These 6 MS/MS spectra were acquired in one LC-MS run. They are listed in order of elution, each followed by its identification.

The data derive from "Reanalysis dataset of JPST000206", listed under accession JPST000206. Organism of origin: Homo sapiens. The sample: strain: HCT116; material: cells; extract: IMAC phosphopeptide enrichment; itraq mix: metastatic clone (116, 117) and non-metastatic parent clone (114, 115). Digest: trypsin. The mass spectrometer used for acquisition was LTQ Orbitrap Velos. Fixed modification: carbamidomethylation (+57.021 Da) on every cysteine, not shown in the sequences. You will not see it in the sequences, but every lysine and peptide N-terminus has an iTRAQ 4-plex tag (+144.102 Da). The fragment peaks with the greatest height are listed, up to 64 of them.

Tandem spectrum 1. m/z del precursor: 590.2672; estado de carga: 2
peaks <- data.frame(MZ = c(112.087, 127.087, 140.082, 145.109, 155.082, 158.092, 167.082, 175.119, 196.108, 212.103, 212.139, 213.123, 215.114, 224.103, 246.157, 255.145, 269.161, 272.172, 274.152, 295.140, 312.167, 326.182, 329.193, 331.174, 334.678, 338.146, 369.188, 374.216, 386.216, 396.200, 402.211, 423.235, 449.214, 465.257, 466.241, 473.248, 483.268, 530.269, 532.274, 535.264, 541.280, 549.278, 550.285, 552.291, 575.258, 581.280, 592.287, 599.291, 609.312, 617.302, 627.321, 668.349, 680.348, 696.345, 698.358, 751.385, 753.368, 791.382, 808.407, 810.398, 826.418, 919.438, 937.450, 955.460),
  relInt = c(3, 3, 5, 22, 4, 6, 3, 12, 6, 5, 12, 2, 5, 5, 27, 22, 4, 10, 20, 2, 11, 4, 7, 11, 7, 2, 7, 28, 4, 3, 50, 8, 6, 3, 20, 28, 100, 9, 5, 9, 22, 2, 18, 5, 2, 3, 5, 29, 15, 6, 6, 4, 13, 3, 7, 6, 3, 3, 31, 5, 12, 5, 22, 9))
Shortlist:
1. EGAAGS(ph)PGGPR (0.99)
Precursor mass error: -0.4 ppm | Protein's organism: Homo sapiens
Fragment matches: 483.268 is y(5), 402.211 is b(3), 808.407 is y(10)-98, 599.291 is b(6)-98, 374.216 is a(3), 473.248 is b(4), 246.157 is a(1), 145.109 is cleaved tag, 255.145 is y(2)-17, 541.280 is precursor-98^2+, 274.152 is b(1), 466.241 is y(5)-17, 609.312 is y(7)-98, 680.348 is y(8)-98, 175.119 is y(1), 312.167 is y(3)-17, 331.174 is b(2), 272.172 is y(2), 530.269 is b(5), 329.193 is y(3), 369.188 is y(4)-17, 158.092 is y(1)-17, 751.385 is y(9)-98, 212.103 is internal PGG, 552.291 is y(6)-98, 155.082 is internal PG, 386.216 is y(4), 753.368 is b(8)-98, 696.345 is b(7)-98, 112.087 is imm R-17, 127.087 is internal PG-28

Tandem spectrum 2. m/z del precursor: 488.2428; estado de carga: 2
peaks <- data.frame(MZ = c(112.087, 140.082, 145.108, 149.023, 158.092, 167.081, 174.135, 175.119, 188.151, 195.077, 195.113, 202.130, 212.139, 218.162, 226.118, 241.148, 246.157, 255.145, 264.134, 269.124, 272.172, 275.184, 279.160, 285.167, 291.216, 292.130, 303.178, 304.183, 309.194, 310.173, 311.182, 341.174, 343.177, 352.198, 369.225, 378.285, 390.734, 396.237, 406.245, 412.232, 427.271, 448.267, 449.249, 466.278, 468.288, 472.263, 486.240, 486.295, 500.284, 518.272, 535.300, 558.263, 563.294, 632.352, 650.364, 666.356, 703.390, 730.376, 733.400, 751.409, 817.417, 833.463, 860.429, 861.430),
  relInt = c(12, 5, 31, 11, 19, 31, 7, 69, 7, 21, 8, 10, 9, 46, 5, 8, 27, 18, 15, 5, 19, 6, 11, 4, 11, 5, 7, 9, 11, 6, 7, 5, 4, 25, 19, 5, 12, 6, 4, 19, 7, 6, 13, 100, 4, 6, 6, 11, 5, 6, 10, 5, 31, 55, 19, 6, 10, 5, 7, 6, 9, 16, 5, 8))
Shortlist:
1. TPS(ph)PPPR (0.98)
Precursor mass error: +0.2 ppm | Protein's organism: Homo sapiens
Fragment matches: 466.278 is y(4), 175.119 is y(1), 632.352 is y(6)-98, 218.162 is a(1), 145.108 is cleaved tag, 246.157 is b(1), 352.198 is y(3)-17, 412.232 is b(3)-98, 369.225 is y(3), 272.172 is y(2), 158.092 is y(1)-17, 255.145 is y(2)-17, 449.249 is y(4)-17, 112.087 is imm R-17, 535.300 is y(5)-98, 703.390 is b(6)-98, 195.113 is internal PP, 448.267 is y(4)-18

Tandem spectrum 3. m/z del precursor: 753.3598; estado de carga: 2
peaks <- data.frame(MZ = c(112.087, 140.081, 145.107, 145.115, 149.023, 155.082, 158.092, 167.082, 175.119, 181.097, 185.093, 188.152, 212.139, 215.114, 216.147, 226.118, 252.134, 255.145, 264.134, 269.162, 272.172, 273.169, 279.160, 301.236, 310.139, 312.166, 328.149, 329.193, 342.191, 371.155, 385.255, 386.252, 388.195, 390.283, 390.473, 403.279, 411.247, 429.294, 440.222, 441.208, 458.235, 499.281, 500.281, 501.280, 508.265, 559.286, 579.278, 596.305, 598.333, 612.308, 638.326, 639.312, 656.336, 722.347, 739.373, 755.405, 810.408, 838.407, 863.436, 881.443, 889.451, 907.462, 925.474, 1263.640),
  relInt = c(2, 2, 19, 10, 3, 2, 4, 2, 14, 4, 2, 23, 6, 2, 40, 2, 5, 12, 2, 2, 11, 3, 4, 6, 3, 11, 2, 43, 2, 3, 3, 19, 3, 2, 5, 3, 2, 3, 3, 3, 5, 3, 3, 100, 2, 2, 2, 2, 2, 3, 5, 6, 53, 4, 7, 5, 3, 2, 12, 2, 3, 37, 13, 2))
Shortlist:
1. ALGDPAT(ph)PTEGPR (0.99)
Precursor mass error: +0.4 ppm | Protein's organism: Homo sapiens
Fragment matches: 501.280 is b(4), 656.336 is y(6), 329.193 is y(3), 216.147 is b(1), 907.462 is y(9)-98, 188.152 is a(1), 145.107 is cleaved tag, 386.252 is b(3), 175.119 is y(1), 255.145 is y(2)-17, 312.166 is y(3)-17, 272.172 is y(2), 739.373 is y(7)-98, 639.312 is y(6)-17, 301.236 is a(2), 638.326 is y(6)-18, 458.235 is y(4), 158.092 is y(1)-17, 810.408 is y(8)-98, 440.222 is y(4)-18, 310.139 is internal PTE-18, 441.208 is y(4)-17, 559.286 is y(5), 155.082 is internal GP, 598.333 is b(5), 112.087 is imm R-17, 328.149 is internal PTE

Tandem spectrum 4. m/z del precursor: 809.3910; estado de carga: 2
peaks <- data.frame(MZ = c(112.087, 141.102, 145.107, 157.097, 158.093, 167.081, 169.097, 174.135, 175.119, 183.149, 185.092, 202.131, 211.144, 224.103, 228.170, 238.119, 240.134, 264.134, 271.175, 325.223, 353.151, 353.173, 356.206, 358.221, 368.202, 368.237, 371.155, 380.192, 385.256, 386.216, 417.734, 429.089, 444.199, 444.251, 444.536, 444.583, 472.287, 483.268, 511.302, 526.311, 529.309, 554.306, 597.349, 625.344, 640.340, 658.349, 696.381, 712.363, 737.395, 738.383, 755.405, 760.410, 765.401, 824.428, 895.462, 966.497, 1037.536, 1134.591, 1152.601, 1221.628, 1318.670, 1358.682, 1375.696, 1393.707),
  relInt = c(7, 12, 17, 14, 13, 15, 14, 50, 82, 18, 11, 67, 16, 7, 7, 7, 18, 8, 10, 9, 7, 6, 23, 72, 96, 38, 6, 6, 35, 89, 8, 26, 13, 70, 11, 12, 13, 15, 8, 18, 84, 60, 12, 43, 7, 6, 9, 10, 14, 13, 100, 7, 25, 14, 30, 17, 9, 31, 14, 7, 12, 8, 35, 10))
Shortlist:
1. GPSPAAAS(ph)PEGSPLR (0.99)
Precursor mass error: -0.4 ppm | Protein's organism: Homo sapiens
Fragment matches: 755.405 is y(7), 368.202 is b(3)-18, 386.216 is b(3), 529.309 is y(5), 175.119 is y(1), 358.221 is a(3), 202.131 is b(1), 554.306 is b(5), 174.135 is a(1), 625.344 is b(6), 385.256 is y(3), 1134.591 is y(12)-98, 895.462 is y(9)-98, 765.401 is b(8)-98, 240.134 is internal PAA, 183.149 is internal PL-28, 526.311 is a(5), 145.107 is cleaved tag, 966.497 is y(10)-98, 211.144 is internal PL, 167.081 is internal PS-18, 483.268 is b(4), 824.428 is y(8)-98, 157.097 is internal PS-28, 737.395 is y(7)-18, 169.097 is internal PA, 738.383 is y(7)-17, 158.093 is y(1)-17, 472.287 is y(4), 1318.670 is y(14)-98, 597.349 is a(6), 141.102 is internal PA-28, 185.092 is internal PS, 271.175 is y(2)-17, 696.381 is b(7), 1037.536 is y(11)-98, 511.302 is y(5)-18, 1221.628 is y(13)-98, 760.410 is precursor-98^2+, 112.087 is imm R-17, 640.340 is y(6)-18, 371.155 is internal PEGS, 658.349 is y(6)

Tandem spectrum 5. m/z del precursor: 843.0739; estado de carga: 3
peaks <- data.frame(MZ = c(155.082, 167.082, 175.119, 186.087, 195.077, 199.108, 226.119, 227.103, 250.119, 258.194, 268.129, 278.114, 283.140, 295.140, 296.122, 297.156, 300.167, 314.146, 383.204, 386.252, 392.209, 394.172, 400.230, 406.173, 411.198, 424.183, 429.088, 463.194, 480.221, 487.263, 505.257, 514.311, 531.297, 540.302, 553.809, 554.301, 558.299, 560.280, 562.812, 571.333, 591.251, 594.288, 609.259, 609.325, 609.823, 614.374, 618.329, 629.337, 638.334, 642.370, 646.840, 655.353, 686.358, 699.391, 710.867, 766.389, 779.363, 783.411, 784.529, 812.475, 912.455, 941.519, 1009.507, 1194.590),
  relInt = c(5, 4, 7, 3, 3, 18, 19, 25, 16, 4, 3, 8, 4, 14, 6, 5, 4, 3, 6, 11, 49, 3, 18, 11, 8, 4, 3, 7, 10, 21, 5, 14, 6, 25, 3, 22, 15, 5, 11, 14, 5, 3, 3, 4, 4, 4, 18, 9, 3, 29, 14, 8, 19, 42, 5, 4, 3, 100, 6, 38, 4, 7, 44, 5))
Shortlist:
1. LQQGAGLES(ph)PQGQPEPGAASPQR (0.99)
Precursor mass error: +0.5 ppm | Protein's organism: Homo sapiens
Fragment matches: 783.411 is y(8), 392.209 is y(8)^2+, 1009.507 is y(10), 699.391 is b(6), 812.475 is b(7), 642.370 is b(5), 227.103 is internal PE, 554.301 is b(4)-17, 487.263 is y(4), 686.358 is y(7), 226.119 is internal PQ, 400.230 is y(3), 199.108 is internal PE-28, 558.299 is y(5), 514.311 is b(3), 571.333 is b(4), 386.252 is b(2), 629.337 is y(6), 411.198 is internal PQGQ, 941.519 is b(8), 175.119 is y(1), 383.204 is y(3)-17, 1194.590 is y(12), 155.082 is internal PG, 297.156 is internal PGAA, 505.257 is y(10)^2+, 560.280 is y(11)-18^2+, 766.389 is y(8)-17, 283.140 is internal PQG, 258.194 is b(1), 912.455 is y(9), 614.374 is a(5), 186.087 is internal QG, 314.146 is internal QQG

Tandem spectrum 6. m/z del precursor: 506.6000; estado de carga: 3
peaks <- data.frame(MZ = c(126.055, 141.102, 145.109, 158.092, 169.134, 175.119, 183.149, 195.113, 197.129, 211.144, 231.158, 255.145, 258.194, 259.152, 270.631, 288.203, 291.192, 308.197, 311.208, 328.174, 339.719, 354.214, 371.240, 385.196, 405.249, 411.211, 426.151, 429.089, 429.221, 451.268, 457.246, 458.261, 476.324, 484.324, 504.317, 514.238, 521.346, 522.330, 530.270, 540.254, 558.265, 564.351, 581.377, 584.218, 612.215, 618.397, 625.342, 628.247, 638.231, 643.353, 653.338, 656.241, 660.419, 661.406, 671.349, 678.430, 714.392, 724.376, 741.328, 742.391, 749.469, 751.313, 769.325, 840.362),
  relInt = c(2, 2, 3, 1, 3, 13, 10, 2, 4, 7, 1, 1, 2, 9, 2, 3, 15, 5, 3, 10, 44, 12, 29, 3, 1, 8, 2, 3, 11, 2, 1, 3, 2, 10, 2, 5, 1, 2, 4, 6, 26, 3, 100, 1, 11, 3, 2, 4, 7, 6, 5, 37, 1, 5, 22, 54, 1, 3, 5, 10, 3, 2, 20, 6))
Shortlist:
1. NS(ph)TELAPPLPVR (0.98)
Precursor mass error: +0.6 ppm | Protein's organism: Homo sapiens
Fragment matches: 581.377 is y(5), 678.430 is y(6), 339.719 is y(6)^2+, 656.241 is b(4), 371.240 is y(3), 558.265 is b(4)-98, 671.349 is b(5)-98, 769.325 is b(5), 291.192 is y(5)^2+, 175.119 is y(1), 354.214 is y(3)-17, 429.221 is b(3)-98, 484.324 is y(4), 183.149 is internal PL-28, 742.391 is b(6)-98, 328.174 is b(2)-98, 259.152 is b(1), 638.231 is b(4)-18, 211.144 is internal PL, 840.362 is b(6), 741.328 is a(5), 308.197 is internal PPL, 661.406 is y(6)-17, 197.129 is internal PV, 628.247 is a(4), 169.134 is internal PV-28, 749.469 is y(7), 564.351 is y(5)-17, 145.109 is cleaved tag, 426.151 is b(2), 195.113 is internal PP, 504.317 is internal PPLPV, 751.313 is b(5)-18, 158.092 is y(1)-17, 231.158 is a(1), 405.249 is internal PPLP